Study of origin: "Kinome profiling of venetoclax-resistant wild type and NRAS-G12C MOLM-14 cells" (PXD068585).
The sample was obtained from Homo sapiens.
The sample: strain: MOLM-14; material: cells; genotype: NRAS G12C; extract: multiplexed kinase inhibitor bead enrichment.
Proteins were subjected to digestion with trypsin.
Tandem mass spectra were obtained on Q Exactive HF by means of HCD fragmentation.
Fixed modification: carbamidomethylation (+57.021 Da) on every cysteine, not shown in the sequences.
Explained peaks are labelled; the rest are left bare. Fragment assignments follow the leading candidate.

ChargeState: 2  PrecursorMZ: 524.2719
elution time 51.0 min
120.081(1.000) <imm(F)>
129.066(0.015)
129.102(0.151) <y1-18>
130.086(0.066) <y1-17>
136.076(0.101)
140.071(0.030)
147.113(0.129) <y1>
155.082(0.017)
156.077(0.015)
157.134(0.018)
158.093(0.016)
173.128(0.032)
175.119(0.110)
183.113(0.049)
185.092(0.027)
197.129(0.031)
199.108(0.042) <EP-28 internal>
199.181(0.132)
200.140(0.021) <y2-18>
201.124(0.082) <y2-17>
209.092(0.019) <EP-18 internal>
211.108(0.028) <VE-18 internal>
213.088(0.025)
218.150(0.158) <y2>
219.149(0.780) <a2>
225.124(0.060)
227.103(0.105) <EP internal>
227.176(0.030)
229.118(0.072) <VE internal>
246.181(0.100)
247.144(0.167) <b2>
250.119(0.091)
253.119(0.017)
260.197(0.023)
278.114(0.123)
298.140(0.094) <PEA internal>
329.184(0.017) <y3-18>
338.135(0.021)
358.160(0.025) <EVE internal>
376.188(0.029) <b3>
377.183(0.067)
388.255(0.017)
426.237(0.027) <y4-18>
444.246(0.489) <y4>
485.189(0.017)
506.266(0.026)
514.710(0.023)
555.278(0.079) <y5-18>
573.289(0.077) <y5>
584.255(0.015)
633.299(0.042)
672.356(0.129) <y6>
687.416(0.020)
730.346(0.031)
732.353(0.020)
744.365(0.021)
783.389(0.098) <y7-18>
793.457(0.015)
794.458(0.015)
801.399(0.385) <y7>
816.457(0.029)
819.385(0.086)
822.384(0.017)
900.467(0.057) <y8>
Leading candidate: FVEVEPEAK (99%)
Modifications: none
Molecular formula: C48H74N10O16
Calculated monoisotopic mass: 1046.5284 Da
Cleavages seen: 7 of 8
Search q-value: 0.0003
Source protein: Sorting and assembly machinery component 50 homolog (SAMM50, Q9Y512)
Location: 28-36
Residues whose order the peaks leave open: P6-E7